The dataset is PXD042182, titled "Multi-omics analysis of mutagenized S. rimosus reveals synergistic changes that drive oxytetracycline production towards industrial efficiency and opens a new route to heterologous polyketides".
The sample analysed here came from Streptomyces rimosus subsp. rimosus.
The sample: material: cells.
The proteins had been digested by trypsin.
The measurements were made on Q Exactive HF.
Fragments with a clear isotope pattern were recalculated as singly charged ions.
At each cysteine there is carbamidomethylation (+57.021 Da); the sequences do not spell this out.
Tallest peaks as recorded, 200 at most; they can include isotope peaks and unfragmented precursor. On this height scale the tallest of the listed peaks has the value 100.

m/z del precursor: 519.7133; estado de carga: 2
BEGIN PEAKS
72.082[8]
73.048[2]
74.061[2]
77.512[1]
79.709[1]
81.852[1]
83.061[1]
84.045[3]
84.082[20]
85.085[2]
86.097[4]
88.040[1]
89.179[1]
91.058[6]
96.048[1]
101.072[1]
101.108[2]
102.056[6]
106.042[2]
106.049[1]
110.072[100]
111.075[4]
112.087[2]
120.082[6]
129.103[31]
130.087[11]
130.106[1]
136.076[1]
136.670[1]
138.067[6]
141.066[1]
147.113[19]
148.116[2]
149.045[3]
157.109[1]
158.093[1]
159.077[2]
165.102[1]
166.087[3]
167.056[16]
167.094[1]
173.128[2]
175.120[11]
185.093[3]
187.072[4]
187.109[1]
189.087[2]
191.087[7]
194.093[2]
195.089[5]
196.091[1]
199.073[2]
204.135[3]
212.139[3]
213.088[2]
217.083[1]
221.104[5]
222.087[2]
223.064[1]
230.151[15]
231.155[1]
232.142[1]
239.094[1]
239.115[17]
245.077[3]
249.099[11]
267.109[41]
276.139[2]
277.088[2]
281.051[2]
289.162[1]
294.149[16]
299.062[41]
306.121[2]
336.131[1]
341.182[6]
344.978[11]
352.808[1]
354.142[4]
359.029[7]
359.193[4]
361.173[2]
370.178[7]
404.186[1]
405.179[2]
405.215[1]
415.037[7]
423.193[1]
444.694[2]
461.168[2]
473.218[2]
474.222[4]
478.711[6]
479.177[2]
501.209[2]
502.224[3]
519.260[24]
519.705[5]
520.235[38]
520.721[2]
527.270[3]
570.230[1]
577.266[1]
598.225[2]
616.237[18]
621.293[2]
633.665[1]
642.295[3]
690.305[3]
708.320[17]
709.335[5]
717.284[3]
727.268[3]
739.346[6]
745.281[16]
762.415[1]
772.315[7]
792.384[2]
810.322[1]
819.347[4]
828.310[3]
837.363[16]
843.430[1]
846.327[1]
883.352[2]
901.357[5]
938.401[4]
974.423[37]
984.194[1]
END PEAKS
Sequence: HESFDEM(ox)K
ID confidence: confident, 99%
Molecular formula: C43H63N11O17S; Precursor mass error: -0.4 ppm; Bond coverage: 7 of 7; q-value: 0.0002; Protein match: Bacterioferritin (bfr, A0ABY3Z9L6); Location: 46-53; Protein's organism: Streptomyces rimosus; Order not fixed by the main ion series: none
Explained peaks:
mz,ion
147.113,y1
294.149,y2
423.193,y3
772.315,y6
901.357,y7
267.109,b2
354.142,b3
501.209,b4
616.237,b5
745.281,b6
129.103,y1-H2O
130.087,y1-NH3
230.151,y2-CH4SO
276.139,y2-H2O
359.193,y3-CH4SO
405.179,y3-H2O
474.222,y4-CH4SO
621.293,y5-CH4SO
708.320,y6-CH4SO
837.363,y7-CH4SO
883.352,y7-H2O
249.099,b2-H2O
336.131,b3-H2O
598.225,b5-H2O
727.268,b6-H2O
239.115,a2
473.218,a4
717.284,a6
479.177,internal-ESFD
84.045,imm(E-H2O)
84.082,imm(K-NH3)
88.040,imm(D)
101.108,imm(K)
102.056,imm(E)
110.072,imm(H)
120.082,imm(F)
85.085,imm(K-NH3) isotope
111.075,imm(H) isotope
130.106,y1-H2O isotope
148.116,y1 isotope
231.155,y2-CH4SO isotope